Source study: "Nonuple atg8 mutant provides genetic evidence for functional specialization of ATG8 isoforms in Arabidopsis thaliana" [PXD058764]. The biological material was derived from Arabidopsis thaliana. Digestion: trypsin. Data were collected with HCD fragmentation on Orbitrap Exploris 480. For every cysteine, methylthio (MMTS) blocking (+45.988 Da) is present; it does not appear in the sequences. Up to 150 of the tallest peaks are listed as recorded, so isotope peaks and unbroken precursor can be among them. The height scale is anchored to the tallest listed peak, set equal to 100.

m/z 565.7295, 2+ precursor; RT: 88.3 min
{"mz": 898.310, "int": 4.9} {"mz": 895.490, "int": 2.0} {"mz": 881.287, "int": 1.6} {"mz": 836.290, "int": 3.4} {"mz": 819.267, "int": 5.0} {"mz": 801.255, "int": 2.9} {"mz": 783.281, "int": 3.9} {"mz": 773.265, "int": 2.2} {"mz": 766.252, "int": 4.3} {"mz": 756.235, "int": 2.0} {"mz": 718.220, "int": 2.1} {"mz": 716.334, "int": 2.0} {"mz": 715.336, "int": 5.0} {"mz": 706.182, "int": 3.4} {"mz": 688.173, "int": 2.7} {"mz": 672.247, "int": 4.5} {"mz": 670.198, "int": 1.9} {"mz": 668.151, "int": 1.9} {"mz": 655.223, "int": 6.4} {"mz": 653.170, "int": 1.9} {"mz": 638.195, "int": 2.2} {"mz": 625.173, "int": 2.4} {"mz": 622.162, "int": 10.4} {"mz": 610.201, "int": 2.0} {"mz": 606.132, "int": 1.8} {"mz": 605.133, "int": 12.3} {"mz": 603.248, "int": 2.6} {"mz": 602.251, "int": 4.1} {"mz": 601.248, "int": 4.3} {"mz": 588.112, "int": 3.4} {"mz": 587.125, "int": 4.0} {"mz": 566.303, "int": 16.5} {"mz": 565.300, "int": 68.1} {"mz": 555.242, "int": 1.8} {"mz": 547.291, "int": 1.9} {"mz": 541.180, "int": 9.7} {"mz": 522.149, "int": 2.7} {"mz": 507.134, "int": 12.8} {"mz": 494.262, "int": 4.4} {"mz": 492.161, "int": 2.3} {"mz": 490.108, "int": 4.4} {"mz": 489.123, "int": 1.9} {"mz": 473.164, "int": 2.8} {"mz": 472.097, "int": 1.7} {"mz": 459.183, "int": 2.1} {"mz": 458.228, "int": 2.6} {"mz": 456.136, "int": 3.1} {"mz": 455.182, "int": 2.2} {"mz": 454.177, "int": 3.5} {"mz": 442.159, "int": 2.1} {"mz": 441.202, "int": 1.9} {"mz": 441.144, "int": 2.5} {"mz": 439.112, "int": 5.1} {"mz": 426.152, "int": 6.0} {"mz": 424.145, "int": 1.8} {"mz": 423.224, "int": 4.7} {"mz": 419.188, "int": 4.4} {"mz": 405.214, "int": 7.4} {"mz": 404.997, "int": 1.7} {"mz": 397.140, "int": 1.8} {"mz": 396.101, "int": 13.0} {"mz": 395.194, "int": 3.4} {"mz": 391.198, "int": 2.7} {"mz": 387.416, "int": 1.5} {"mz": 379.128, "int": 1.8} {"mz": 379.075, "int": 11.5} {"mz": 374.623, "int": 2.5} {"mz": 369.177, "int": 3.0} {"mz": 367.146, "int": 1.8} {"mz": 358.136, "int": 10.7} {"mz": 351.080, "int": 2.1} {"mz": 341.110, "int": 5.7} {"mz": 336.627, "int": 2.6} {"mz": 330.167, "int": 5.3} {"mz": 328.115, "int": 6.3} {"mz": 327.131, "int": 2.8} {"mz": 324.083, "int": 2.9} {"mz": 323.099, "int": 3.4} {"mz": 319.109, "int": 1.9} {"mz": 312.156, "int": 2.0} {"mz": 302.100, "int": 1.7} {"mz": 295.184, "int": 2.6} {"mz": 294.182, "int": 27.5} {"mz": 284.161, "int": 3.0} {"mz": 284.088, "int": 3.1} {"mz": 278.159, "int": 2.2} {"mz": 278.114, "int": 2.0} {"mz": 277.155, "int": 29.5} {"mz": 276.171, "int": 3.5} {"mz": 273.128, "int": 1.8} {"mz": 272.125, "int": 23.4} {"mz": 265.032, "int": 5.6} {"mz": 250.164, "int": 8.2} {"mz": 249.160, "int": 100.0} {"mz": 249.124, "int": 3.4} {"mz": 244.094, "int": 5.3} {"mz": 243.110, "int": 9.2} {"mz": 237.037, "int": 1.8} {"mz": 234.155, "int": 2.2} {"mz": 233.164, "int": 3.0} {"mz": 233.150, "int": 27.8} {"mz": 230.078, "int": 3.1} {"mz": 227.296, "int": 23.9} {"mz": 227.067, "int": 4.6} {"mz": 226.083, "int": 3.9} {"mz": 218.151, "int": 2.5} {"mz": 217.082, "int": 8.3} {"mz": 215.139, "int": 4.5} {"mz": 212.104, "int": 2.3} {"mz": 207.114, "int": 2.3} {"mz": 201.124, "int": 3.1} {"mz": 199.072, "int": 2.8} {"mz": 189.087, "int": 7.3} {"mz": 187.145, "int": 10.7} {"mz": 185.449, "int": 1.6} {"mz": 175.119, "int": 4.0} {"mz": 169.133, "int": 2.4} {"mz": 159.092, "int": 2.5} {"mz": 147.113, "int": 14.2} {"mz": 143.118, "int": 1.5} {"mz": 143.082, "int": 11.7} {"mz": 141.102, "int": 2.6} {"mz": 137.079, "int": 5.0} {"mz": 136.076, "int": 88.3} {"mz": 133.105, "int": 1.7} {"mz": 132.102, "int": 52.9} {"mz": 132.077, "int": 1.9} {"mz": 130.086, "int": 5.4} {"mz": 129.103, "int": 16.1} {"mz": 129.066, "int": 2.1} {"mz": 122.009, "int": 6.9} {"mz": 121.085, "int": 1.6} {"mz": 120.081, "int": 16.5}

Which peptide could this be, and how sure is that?
* YICDNQDTI	near certain

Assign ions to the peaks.
a2 249.160
imm(Y) 136.076
y1 132.102
b2 277.155
y2 233.150
CDNQ internal 507.134
CDN internal 379.075
DNQ internal 358.136
b4 541.180
NQ internal 243.110
DT internal 217.082
a2 M+1 250.164
DT-CO internal 189.087
b5 655.223
b3 426.152
CD internal 265.032
QD internal 244.094
y3-H2O 330.167
imm(Y) M+1 137.079
b7 898.310
y2-H2O 215.139
b6-NH3 766.252
b6 783.281
y7-H2O 836.290
DN internal 230.078
DT-H2O internal 199.072
DNQD internal 473.164
y4-H2O 458.228
ICDN internal 492.161
b2 M+1 278.159
b5-NH3 638.195
y2 M+1 234.155
NQDT internal 459.183
CD-CO internal 237.037
y1 M+1 133.105
b7-NH3 881.287